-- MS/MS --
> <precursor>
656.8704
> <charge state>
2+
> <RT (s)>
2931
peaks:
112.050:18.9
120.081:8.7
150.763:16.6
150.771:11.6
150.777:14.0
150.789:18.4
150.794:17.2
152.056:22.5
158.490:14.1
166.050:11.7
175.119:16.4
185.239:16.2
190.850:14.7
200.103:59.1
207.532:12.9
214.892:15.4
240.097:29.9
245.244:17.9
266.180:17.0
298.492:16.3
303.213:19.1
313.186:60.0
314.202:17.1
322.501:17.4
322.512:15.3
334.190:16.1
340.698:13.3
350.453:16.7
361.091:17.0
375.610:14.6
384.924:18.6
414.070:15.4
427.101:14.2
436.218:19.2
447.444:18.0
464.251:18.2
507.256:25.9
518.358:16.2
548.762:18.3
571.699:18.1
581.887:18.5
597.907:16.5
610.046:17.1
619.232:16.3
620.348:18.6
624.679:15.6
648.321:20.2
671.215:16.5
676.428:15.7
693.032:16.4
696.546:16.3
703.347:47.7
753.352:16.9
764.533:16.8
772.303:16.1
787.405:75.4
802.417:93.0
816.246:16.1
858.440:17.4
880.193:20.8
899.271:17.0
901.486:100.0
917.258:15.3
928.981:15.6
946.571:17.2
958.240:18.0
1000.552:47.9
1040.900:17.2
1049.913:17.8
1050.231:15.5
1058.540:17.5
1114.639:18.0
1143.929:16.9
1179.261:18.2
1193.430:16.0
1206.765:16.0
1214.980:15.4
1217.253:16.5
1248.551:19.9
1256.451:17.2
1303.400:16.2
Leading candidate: AQLVVVANQSQR (0.99)
Elemental formula: C55H97N19O18 | Intensity explained: 24% | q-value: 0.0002 | Observed mass: 1311.726 Da | Order not fixed by the main ion series: A1-Q2, A7-Q11
What each peak is:
  175.119 y(1)
  200.103 b(2)
  313.186 b(3)
  703.347 y(6)
  802.417 y(7)
  901.486 y(8)
  1000.552 y(9)

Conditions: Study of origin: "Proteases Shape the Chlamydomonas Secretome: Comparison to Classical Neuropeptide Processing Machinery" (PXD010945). The specimen is from Chlamydomonas reinhardtii. Conditions of this sample: material: soluble secretome of mating gametes; extract: SDS-PAGE gel slice, tryptic digest. Peptides were produced with trypsin as the protease. The mass spectrometer was Orbitrap Fusion.